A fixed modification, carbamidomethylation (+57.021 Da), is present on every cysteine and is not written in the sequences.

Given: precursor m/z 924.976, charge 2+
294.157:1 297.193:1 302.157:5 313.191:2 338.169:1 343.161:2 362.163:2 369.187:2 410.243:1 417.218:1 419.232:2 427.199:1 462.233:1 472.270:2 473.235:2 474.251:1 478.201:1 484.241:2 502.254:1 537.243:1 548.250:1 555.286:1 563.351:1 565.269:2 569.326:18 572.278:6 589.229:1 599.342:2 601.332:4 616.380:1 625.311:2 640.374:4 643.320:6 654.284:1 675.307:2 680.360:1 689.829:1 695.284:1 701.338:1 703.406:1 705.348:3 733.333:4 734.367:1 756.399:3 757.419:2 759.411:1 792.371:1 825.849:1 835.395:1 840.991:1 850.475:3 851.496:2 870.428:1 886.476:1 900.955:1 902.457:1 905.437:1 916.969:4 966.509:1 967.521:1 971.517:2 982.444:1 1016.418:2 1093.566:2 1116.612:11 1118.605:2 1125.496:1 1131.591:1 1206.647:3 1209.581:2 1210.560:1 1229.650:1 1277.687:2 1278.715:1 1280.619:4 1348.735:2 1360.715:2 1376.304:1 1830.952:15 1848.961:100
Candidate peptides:
1. HTVYAALQDFSQVTLR (probable)
Molecular formula: C83H129N23O25
Theoretical neutral mass: 1847.9530 Da
Share of listed intensity explained: 48%
Bond coverage: 7 of 15
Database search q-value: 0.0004
Neutral mass: 1847.937 Da
Residues the ladder does not order: H1-Y4, Q8-D9, Q12-R16
Matched peaks: 474.251: y8-H2O++ | 565.269: b10-NH3++ | 572.278: b5 | 599.342: y5-NH3 | 616.380: y5 | 625.311: b6-H2O | 643.320: b6 | 703.406: y6 | 756.399: b7 | 850.475: y7 | 982.444: b9-NH3 | 1093.566: y9 | 1206.647: y10 | 1277.687: y11 | 1348.735: y12 | 1848.961: prec

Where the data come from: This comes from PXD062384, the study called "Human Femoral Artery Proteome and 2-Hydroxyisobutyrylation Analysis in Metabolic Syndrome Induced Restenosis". The sample is from Homo sapiens. Protease for the digest: trypsin. Run on timsTOF Pro. Multiply charged fragments may be listed at their singly charged m/z, since the data were charge-deconvoluted.